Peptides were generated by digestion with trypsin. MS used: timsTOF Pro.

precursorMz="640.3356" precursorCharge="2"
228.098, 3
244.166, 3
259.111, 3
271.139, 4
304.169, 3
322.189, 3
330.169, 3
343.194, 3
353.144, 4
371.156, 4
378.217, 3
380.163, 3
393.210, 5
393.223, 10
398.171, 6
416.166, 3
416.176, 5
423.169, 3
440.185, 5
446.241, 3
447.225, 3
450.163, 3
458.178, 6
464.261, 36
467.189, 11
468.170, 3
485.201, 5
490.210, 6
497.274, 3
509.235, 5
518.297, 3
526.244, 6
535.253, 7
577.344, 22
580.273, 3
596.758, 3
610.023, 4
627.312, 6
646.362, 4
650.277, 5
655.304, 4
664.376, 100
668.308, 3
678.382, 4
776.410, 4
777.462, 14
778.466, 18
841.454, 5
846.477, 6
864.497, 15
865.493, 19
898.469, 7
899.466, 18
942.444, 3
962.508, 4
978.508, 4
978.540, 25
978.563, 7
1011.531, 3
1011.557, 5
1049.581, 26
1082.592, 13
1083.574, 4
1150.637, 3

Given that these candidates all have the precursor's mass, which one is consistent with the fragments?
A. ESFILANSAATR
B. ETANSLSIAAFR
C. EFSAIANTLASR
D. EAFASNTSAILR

B, peptide ETANSLSIAAFR.

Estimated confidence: 99%
Peak assignments:
m/z 322.19: y2
m/z 393.22: y3
m/z 464.26: y4
m/z 577.34: y5
m/z 664.38: y6
m/z 777.46: y7
m/z 864.50: y8
m/z 978.54: y9
m/z 1049.58: y10
m/z 1150.64: y11
m/z 416.18: b4
m/z 646.36: y6-H2O
m/z 846.48: y8-H2O
m/z 398.17: b4-H2O
m/z 485.20: b5-H2O